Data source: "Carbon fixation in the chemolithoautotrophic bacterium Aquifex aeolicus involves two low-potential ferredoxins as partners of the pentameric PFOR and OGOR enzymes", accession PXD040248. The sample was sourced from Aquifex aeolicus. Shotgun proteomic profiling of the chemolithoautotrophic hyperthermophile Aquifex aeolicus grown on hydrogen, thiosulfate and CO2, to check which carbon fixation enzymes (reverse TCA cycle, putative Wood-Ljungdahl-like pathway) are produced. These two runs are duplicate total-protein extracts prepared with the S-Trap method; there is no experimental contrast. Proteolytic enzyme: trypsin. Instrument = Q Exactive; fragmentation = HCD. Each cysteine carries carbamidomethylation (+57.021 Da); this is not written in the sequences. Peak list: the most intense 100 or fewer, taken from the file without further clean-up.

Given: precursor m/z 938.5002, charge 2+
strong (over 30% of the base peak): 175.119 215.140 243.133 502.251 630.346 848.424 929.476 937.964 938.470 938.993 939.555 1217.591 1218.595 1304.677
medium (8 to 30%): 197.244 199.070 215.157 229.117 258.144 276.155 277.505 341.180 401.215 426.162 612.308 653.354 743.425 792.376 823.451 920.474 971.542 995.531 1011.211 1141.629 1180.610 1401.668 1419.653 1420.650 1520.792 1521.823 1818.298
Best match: EILSEYGIEVLKPEEK
Estimated confidence: near certain
Close rivals: none
Mods: none | Matched intensity: 32% | Protein's organism: Aquifex aeolicus | Residues whose order the peaks leave open: E1-I2, S4-G7, E9-V10, P13-E14, E15-K16
Marked peaks: y2 276.155; y4 502.251; y5 630.346; y6 743.425; y8 971.542; y13 1520.792; b2 243.133; b7 792.376; y2-H2O 258.144; a2 215.140; int. EV 229.117